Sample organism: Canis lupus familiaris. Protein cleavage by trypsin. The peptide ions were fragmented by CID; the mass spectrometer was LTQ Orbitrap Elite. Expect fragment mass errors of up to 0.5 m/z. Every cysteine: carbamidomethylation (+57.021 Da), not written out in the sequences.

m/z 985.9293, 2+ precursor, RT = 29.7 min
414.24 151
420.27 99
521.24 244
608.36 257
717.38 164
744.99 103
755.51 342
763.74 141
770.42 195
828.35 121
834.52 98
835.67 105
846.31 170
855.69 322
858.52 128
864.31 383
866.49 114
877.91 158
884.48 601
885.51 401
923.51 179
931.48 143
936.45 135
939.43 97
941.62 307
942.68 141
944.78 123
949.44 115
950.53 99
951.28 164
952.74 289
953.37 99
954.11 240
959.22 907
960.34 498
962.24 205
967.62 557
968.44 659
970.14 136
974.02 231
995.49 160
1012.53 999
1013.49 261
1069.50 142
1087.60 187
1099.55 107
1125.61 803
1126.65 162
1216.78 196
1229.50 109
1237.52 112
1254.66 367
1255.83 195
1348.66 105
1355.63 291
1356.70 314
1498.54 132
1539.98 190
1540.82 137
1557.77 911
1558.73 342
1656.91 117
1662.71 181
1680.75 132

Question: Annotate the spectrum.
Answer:
420.27 y4
521.24 y5
608.36 y6
755.51 y7
884.48 y8
1012.53 y9
1125.61 y10
1254.66 y11
1355.63 y12
1557.77 y14
1656.91 y15
864.31 y16^2
414.24 b4
717.38 b7
846.31 b8
1087.60 b10
1680.75 b15
866.49 y8-18
995.49 y9-17
828.35 b8-18
1069.50 b10-18
1662.71 b15-18
885.51 y8 13C
1013.49 y9 13C
1126.65 y10 13C
1255.83 y11 13C
1558.73 y14 13C

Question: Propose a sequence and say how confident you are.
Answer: DQAVSDTELQEM(ox)STEGSK
Posterior probability: 99%